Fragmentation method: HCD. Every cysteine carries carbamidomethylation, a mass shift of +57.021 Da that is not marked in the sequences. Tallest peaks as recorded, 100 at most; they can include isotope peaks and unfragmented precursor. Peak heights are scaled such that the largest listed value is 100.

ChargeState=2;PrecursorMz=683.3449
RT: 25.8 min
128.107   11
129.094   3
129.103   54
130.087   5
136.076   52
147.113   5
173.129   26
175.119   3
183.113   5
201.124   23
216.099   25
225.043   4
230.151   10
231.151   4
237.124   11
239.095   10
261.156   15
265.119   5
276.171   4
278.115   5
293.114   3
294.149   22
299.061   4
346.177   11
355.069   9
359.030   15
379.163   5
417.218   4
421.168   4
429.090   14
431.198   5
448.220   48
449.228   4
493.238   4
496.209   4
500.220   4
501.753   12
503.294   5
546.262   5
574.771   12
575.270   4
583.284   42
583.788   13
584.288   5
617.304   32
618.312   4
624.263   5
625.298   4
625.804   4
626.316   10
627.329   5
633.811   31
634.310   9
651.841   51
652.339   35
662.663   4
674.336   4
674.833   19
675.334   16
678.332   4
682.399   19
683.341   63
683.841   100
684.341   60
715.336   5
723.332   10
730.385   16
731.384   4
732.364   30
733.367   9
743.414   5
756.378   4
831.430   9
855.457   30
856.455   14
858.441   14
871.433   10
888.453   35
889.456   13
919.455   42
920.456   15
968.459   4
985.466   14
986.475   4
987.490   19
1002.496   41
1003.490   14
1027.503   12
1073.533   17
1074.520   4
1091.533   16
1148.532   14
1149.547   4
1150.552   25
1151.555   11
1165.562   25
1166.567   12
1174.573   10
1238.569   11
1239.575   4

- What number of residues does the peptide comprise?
  12 residues long.

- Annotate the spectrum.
  147.113 y1, 261.156 y2, 503.294 y4, 732.364 y6, 831.430 y7, 888.453 y8, 1002.496 y9, 501.753 y9(2+), 1165.562 y10, 583.284 y10(2+), 633.811 y11(2+), 201.124 b2, 129.103 y1-H2O, 130.087 y1-NH3, 715.336 y6-NH3, 871.433 y8-NH3, 985.466 y9-NH3, 493.238 y9-NH3(2+), 1148.532 y10-NH3, 574.771 y10-NH3(2+), 625.298 y11-NH3(2+), 183.113 b2-H2O, 346.177 b3-H2O, 173.129 a2, 674.336 prec-H2O(2+), 674.833 prec-NH3(2+), 683.341 prec(2+), 237.124 int TY-CO, 265.119 int TY, 278.115 int YN, 379.163 int TYN, 136.076 imm Y, 575.270 y10-NH3(2+) iso1, 583.788 y10(2+) iso1, 584.288 y10(2+) iso2, 625.804 y11-NH3(2+) iso1, 634.310 y11(2+) iso1, 675.334 prec-NH3(2+) iso1, 683.841 prec(2+) iso1, 684.341 prec(2+) iso2, 733.367 y6 iso1, 889.456 y8 iso1, 986.475 y9-NH3 iso1, 1003.490 y9 iso1, 1166.567 y10 iso1

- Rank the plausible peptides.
  * VTYNGVDNNKNK (0.99)

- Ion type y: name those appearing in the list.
  y1, y2, y4, y6, y7, y8, y9, y10 and y11.